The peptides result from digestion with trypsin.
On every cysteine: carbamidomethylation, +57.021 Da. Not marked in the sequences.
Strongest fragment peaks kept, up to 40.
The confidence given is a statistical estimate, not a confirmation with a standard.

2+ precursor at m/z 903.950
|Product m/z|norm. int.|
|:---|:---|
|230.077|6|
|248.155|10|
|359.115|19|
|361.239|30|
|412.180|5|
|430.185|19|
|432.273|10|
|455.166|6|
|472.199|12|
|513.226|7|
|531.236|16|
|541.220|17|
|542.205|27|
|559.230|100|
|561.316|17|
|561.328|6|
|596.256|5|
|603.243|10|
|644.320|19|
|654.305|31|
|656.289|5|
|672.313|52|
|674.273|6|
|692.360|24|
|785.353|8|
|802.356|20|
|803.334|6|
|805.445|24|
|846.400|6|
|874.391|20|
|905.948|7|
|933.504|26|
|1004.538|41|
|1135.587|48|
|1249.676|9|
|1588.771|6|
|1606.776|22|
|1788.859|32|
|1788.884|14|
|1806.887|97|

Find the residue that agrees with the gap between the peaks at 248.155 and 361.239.
gap=113.084; residue=leucine or isoleucine (L/I); residue mass=113.084

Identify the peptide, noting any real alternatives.
SINDEIMAQIMEAITK, 99%

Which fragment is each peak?
b5 (559.23) | parent (1806.89) | b6 (672.31) | y10 (1135.59) | y9 (1004.54) | b6-H2O (654.31) | y3 (361.24) | b5-NH3 (542.21) | y8 (933.50) | y6 (692.36) | y7 (805.45) | y14 (1606.78) | b8 (874.39) | b4 (430.19) | a6 (644.32) | internal-NDE (359.12) | b5-H2O (541.22) | a5 (531.24) | internal-INDE (472.20) | y4 (432.27) | y2 (248.16) | b7-H2O (785.35) | y5 (561.33) | y14-H2O (1588.77) | a8 (846.40) | internal-ND (230.08) | b4-H2O (412.18)

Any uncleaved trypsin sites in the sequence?
Zero.

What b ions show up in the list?
b4, b5, b6 and b8.